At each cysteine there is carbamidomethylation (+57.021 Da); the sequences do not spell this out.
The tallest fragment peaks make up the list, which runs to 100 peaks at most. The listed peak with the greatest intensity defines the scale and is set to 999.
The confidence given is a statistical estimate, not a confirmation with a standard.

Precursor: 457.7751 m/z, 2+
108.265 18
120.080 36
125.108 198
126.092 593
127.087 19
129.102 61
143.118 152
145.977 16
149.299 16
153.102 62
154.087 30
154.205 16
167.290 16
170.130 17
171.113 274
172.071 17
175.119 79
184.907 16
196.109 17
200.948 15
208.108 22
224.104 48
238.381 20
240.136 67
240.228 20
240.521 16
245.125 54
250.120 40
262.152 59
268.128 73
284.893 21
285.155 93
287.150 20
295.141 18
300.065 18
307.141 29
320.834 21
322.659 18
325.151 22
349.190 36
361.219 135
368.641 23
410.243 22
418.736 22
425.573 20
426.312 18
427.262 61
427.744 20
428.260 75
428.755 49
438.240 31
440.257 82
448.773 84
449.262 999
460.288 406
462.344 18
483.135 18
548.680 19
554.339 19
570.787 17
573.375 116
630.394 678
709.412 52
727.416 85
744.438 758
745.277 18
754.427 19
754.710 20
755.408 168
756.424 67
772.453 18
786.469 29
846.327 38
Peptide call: [Acetyl]-KNGIVVSR
Estimated probability: 99%
Modified residues: acetylation on the N-terminus
Elemental formula: C39H71N13O12
Calculated monoisotopic mass: 913.5345 Da
Precursor mass error: +1.2 ppm
Share of listed intensity explained: 62%
From protein: Mucin-5AC (MUC5AC, P98088)
Residues: 5016-5023
Residues the ladder does not order: none
Peaks accounted for:
- parent-NH3++, 449.26
- y7+, 744.44
- y6+, 630.39
- y4+, 460.29
- b1+, 171.11
- a1+, 143.12
- y3+, 361.22
- y5+, 573.38
- b2+, 285.16
- y7-NH3+, 727.42
- parent-H2O++, 448.77
- y1+, 175.12
- b2-NH3+, 268.13
- y2+, 262.15
- y2-NH3+, 245.13
- b4-NH3+, 438.24
- b3-NH3+, 325.15
- internal NG, 172.07

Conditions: Species: Homo sapiens. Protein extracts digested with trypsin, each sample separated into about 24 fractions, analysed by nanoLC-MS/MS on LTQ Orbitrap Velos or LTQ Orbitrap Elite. Digestion enzyme: trypsin. Fragmentation used: HCD.